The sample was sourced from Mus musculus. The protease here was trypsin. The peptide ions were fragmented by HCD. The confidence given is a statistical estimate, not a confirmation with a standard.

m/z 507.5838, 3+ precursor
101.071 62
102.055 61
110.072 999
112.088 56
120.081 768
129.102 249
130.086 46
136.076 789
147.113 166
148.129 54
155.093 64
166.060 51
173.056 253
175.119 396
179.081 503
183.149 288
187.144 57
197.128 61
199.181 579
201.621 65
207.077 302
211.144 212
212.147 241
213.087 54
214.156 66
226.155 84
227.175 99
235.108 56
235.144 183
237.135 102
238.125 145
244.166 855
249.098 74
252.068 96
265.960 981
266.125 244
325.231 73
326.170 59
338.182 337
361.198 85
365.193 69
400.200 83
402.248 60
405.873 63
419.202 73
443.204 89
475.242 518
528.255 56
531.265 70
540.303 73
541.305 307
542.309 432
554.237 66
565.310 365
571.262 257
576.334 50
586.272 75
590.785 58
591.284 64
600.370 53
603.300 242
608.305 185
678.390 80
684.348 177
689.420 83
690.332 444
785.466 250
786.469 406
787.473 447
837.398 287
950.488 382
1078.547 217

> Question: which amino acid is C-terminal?
R (arginine).

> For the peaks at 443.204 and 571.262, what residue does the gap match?
The difference is 128.058, which corresponds to glutamine (Q), residue mass 128.059.

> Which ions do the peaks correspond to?
101.071 [imm(Q)]; 110.072 [imm(H)]; 112.088 [imm(R-NH3)]; 120.081 [imm(F)]; 136.076 [imm(Y)]; 175.119 [y1]; 179.081 [a1]; 207.077 [b1]; 235.108 [int. FS]; 237.135 [int. VH]; 238.125 [y3^2+]; 266.125 [int. HQ]; 338.182 [y2]; 365.193 [int. VHQ]; 405.873 [y9^3+]; 419.202 [y6^2+]; 443.204 [b3]; 475.242 [y3]; 531.265 [y8-NH3^2+]; 554.237 [b4-NH3]; 571.262 [b4]; 586.272 [y4-NH3]; 603.300 [y4]; 608.305 [y9^2+]; 684.348 [b5]; 690.332 [y5]; 837.398 [y6]; 950.488 [y7]; 1078.547 [y8]

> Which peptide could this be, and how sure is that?
[+43.0058]-YVHQLFSQHYR
Confidence: probable, 90%